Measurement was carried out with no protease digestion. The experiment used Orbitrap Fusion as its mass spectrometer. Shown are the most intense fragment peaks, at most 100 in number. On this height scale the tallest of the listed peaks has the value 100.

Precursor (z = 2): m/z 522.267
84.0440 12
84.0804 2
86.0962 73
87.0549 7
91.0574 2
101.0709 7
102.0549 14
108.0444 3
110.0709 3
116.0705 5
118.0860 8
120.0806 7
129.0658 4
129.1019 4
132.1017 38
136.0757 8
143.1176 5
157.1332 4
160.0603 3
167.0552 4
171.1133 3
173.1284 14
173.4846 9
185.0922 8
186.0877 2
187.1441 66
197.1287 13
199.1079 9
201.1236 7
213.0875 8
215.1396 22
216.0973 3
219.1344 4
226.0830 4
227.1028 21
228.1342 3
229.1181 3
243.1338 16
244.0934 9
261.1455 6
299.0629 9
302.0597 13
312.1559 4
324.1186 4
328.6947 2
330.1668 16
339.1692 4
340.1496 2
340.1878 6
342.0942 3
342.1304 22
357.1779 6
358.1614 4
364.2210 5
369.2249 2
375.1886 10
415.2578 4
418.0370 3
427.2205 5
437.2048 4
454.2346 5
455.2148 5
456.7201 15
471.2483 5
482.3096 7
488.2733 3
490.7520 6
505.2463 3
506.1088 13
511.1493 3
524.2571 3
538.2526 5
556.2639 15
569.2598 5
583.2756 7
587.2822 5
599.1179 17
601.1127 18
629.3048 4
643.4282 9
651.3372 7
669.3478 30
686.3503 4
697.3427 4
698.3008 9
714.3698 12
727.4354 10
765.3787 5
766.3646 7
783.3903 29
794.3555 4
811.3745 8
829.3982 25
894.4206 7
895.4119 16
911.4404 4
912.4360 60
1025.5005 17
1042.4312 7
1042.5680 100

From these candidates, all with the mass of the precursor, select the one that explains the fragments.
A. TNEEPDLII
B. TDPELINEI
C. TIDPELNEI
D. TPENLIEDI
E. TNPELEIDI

Final answer: C, TIDPELNEI. Matched b and y ions by option: 3 for A, 8 for B, 13 for C, 3 for D and 3 for E.

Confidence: confident
Peak labels: 84.04 = imm. E-H2O; 86.10 = imm. L/I; 87.05 = imm. N; 102.05 = imm. E; 132.10 = y1; 185.09 = internal-DP-CO; 187.14 = a2; 197.13 = b2-H2O; 199.11 = internal-PE-CO; 201.12 = internal-ID-CO; 213.09 = internal-DP; 215.14 = b2; 216.10 = internal-NE-CO; 226.08 = internal-NE-H2O; 227.10 = internal-PE; 228.13 = internal-LN; 229.12 = internal-ID; 243.13 = y2-H2O; 244.09 = internal-NE; 261.15 = y2; 312.16 = b3-H2O; 324.12 = internal-DPE-H2O; 330.17 = b3; 340.19 = internal-PEL; 342.13 = internal-DPE; 357.18 = y3-H2O; 358.16 = y3-NH3; 375.19 = y3; 427.22 = b4; 454.23 = internal-PELN; 455.21 = internal-IDPE; 471.25 = y4-NH3; 488.27 = y4; 538.25 = b5-H2O; 556.26 = b5; 583.28 = internal-PELNE; 651.34 = b6-H2O; 669.35 = b6; 697.34 = y6-NH3; 714.37 = y6; 765.38 = b7-H2O; 766.36 = b7-NH3; 783.39 = b7; 829.40 = y7; 894.42 = b8-H2O; 895.41 = b8-NH3; 912.44 = b8